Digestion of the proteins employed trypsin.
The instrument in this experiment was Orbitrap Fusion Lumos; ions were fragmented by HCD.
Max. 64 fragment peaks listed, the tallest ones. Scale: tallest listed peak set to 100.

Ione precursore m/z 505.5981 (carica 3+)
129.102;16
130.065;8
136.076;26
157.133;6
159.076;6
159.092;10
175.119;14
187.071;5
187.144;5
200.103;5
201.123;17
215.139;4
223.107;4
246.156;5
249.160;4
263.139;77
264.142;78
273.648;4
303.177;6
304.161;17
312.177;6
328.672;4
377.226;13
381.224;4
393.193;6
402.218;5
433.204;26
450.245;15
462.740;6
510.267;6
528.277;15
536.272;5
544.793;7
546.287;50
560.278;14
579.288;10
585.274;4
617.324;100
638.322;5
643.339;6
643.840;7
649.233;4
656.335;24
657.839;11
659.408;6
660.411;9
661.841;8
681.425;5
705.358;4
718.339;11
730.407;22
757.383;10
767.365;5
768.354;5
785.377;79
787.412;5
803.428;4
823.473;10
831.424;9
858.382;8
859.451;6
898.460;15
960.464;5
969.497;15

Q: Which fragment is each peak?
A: y1 at 175.119, y4^2+ at 273.648, y2 at 304.161, b5^2+ at 328.672, b3-H2O at 381.224, b6^2+ at 393.193, y3 at 433.204, b4-H2O at 510.267, b4 at 528.277, y4 at 546.287, y5 at 617.324, b5-H2O at 638.322, b5 at 656.335, y6 at 730.407, a6 at 757.383, b6-H2O at 767.365, b6-NH3 at 768.354, b6 at 785.377, y7 at 859.451, b7 at 898.460, b8 at 969.497

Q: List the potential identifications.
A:
1) ERLEQELALEER	99%

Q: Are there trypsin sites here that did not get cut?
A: 1 skipped, after R2.

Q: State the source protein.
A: SWI/SNF-related matrix-associated actin-dependent regulator of chromatin subfamily E member 1-related (HMG20B, Q9P0W2), residues 232 to 243.

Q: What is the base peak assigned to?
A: Peak at m/z 617.324, assigned y5: the last 5 residues (ALEER), charge 1+.

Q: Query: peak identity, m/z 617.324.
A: That peak, m/z 617.324, is y5: the last 5 residues (ALEER), charge 1+.